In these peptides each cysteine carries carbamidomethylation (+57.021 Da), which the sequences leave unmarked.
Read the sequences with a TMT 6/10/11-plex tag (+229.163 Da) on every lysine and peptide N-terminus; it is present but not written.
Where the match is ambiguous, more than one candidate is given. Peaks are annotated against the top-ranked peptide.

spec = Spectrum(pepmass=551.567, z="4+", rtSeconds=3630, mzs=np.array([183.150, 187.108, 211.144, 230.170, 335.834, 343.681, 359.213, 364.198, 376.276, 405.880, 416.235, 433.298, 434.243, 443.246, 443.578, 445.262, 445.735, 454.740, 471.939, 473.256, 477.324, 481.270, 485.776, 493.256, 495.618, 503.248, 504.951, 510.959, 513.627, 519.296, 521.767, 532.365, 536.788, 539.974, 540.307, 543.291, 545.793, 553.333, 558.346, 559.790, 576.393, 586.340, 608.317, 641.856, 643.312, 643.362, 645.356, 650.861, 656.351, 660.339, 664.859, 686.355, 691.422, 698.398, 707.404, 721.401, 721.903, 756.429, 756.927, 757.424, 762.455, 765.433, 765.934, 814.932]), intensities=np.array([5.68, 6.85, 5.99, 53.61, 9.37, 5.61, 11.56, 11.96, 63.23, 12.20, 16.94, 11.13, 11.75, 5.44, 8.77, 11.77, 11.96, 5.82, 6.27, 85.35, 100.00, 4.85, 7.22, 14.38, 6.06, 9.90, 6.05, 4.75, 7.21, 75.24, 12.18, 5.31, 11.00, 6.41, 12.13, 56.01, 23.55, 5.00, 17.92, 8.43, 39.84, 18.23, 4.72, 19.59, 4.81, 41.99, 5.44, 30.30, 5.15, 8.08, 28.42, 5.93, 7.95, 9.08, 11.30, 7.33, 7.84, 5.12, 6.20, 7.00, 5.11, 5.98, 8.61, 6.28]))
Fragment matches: none
Interpretation: no confident match

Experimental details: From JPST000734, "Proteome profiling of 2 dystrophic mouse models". Organism: Mus musculus. Digestion: trypsin. Instrument used: Q Exactive. Fragmentation used: HCD.